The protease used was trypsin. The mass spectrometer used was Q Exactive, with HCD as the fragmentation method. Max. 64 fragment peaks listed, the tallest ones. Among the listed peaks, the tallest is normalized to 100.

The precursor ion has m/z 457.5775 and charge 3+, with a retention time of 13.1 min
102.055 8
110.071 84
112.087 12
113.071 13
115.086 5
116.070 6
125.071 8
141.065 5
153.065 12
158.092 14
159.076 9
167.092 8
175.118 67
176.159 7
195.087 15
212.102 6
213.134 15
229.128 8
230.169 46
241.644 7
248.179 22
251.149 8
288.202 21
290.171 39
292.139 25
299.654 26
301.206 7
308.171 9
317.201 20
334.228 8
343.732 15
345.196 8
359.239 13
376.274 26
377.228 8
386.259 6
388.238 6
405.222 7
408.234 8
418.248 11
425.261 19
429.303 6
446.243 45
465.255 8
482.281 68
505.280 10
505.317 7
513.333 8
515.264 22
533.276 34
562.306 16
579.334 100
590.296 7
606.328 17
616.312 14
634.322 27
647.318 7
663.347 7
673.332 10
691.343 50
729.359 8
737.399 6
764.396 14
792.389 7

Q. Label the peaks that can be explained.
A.
- y1, 175.118
- y2, 288.202
- y3, 425.261
- y3++, 213.134
- y4, 482.281
- y4++, 241.644
- y5, 579.334
- y5++, 290.171
- y7, 737.399
- b1, 317.201
- b2, 446.243
- b3, 533.276
- b4, 634.322
- b5, 691.343
- b6, 792.389
- y1-NH3, 158.092
- y3-NH3, 408.234
- y4-NH3, 465.255
- y5-NH3, 562.306
- b3-H2O, 515.264
- b4-H2O, 616.312
- b5-H2O, 673.332
- a2, 418.248
- a3, 505.280
- a4, 606.328
- a5, 663.347
- a6, 764.396
- internal-TG-H2O, 141.065
- internal-TG, 159.076
- internal-GH-CO, 167.092
- internal-GH, 195.087
- internal-HL, 251.149
- internal-PGH, 292.139
- internal-GHL, 308.171
- internal-PGHL, 405.222
- immonium E, 102.055
- immonium H, 110.071
- immonium R-NH3, 112.087
- whole tag, 230.169

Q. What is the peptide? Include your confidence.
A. (+229.16)-SESTGTPGHLR [0.99]